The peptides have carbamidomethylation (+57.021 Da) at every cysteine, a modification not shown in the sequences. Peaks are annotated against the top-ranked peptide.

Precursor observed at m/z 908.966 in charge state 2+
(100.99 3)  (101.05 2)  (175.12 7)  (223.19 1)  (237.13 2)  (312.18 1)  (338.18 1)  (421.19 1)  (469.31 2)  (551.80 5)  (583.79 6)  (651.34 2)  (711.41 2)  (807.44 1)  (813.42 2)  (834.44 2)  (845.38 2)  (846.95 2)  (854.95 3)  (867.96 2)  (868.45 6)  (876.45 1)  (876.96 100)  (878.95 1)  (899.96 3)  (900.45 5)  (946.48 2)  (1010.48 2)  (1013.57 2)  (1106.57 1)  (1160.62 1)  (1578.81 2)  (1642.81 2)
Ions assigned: 175.12 (y1), 237.13 (b2), 312.18 (y2), 338.18 (b3), 551.80 (y9-CH4SO++), 583.79 (y9++), 651.34 (b6), 807.44 (b7), 876.96 (precursor-CH4SO++), 899.96 (precursor-H2O++), 900.45 (precursor-NH3++), 946.48 (y8-CH4SO), 1010.48 (y8), 1160.62 (b10), 1578.81 (b14-CH4SO), 1642.81 (b14)
Proposed sequence: VHTVVDRPQQPM(ox)THR - confident, 99%
Mods: oxidation on M12; Formula: C76H125N27O23S; Monoisotopic mass: 1815.9162 Da; Matched intensity: 81%; Taxon: Homo sapiens; Measured neutral mass: 1815.917 Da; Order not shown by the fragments: V1-H2, V4-D6, P8-Q10, P11-T13

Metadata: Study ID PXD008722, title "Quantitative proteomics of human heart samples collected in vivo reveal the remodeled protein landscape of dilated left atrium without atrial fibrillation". The sample is from Homo sapiens. Sample conditions: material: right atrium biopsy; clinical group: mitral valve regurgitation; fraction: 9. Digestion of the proteins employed trypsin. Note that the data were acquired on Q Exactive with HCD fragmentation.